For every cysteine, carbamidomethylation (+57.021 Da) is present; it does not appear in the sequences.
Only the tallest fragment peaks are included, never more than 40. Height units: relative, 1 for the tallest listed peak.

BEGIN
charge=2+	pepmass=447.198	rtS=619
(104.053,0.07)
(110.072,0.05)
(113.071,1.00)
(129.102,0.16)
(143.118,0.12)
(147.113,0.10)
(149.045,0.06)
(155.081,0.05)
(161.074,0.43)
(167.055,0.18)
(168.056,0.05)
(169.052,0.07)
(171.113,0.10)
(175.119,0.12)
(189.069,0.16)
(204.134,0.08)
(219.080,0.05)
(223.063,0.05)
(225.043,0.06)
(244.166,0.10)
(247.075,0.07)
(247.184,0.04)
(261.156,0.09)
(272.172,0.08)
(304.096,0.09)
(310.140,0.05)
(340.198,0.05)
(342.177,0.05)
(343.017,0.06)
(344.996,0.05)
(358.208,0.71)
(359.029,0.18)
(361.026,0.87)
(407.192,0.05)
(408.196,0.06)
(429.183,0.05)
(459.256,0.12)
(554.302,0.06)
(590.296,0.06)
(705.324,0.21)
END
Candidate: GMDMTPGGK - 99%
Mods: none
Molecular formula: C35H60N10O13S2
Theoretical neutral mass: 892.3783 Da
Intensity explained: 38%
Cleavages seen: 7 of 8
Annotated peaks: 358.208 is y4 | 161.074 is a2 | 705.324 is y7 | 129.102 is y1-H2O | 189.069 is b2 | 459.256 is y5 | 147.113 is y1 | 261.156 is y3 | 304.096 is b3 | 204.134 is y2 | 104.053 is M immonium | 590.296 is y6 | 340.198 is y4-H2O

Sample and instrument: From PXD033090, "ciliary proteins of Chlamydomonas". organism=Chlamydomonas reinhardtii. Sample conditions: strain: 21gr (CC-1690, mt+); genotype: wild type; material: cilia. The proteins had been digested by trypsin. Fragmentation by HCD; spectra measured on Q Exactive HF.